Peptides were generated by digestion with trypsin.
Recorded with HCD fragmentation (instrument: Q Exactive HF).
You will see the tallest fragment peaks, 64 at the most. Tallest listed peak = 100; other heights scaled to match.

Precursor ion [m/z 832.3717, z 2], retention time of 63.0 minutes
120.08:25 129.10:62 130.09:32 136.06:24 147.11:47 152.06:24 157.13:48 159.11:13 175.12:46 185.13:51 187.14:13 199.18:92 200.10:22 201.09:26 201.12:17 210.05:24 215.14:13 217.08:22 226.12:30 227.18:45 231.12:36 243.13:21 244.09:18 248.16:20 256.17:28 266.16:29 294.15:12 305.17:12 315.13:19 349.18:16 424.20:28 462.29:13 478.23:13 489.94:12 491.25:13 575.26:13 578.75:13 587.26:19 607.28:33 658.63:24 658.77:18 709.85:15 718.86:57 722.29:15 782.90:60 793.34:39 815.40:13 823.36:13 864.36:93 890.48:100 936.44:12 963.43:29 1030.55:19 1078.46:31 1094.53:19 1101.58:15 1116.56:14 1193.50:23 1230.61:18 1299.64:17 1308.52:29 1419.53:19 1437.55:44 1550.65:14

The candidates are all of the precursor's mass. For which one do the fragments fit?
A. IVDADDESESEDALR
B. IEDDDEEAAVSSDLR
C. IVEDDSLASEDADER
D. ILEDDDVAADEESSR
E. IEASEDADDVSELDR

Answer: D, ILEDDDVAADEESSR. b and y ions matched in the spectrum: 2 for A, 3 for B, 2 for C, 14 for D and 3 for E.

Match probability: 99%
Fragment annotation:
ion	m/z
y1	175.12
a2	199.18
b2	227.18
y3	349.18
y4	478.23
y5	607.28
y6	722.29
y7	793.34
parent-H2O²⁺	823.36
y8	864.36
y9	963.43
y10	1078.46
y11	1193.50
y12	1308.52
y13-H2O	1419.53
y13	1437.55
y14	1550.65